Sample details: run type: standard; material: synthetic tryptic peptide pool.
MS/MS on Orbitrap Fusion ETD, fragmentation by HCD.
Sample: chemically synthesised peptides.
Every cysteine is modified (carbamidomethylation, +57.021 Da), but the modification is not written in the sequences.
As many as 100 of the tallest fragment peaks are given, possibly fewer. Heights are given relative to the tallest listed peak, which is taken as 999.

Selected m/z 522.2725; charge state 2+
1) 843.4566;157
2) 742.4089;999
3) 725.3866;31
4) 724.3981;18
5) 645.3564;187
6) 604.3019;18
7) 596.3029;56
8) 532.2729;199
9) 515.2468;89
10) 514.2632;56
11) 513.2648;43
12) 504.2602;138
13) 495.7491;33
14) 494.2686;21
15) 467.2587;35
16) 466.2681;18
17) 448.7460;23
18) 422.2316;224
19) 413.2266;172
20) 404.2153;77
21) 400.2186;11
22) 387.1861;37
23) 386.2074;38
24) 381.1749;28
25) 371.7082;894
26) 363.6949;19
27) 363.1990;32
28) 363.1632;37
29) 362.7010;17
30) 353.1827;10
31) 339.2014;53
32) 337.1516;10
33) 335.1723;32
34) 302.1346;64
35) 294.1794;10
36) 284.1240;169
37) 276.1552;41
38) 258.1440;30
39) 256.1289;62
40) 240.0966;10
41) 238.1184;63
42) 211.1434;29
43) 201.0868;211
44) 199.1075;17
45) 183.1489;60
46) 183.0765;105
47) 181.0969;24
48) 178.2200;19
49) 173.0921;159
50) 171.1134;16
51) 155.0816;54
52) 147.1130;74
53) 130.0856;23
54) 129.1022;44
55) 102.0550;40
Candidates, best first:
#1 EATPLQQEK (99%)
Elemental formula: C44H74N12O17; Backbone bonds with an ion: 7 of 8; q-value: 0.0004; Measured neutral mass: 1042.530 Da
Marked peaks: 102.0550 (a1), 129.1022 (y1-H2O), 130.0856 (y1-NH3), 147.1130 (y1), 171.1134 (int TP-CO), 173.0921 (a2), 181.0969 (int TP-H2O), 183.0765 (b2-H2O), 183.1489 (int PL-CO), 199.1075 (int TP), 201.0868 (b2), 211.1434 (int PL), 258.1440 (y2-H2O), 276.1552 (y2), 284.1240 (b3-H2O), 302.1346 (b3), 339.2014 (int PLQ), 362.7010 (y6-H2O^2+), 363.1990 (y6-NH3^2+), 363.6949 (y6-NH3^2+ M+1), 371.7082 (y6^2+), 381.1749 (b4-H2O), 386.2074 (y3-H2O), 387.1861 (y3-NH3), 404.2153 (y3), 413.2266 (y7-H2O^2+), 422.2316 (y7^2+), 448.7460 (y8-H2O^2+), 467.2587 (int PLQQ), 513.2648 (precursor-H2O^2+), 514.2632 (y4-H2O), 515.2468 (y4-NH3), 532.2729 (y4), 596.3029 (int PLQQE), 645.3564 (y5), 724.3981 (y6-H2O), 725.3866 (y6-NH3), 742.4089 (y6), 843.4566 (y7)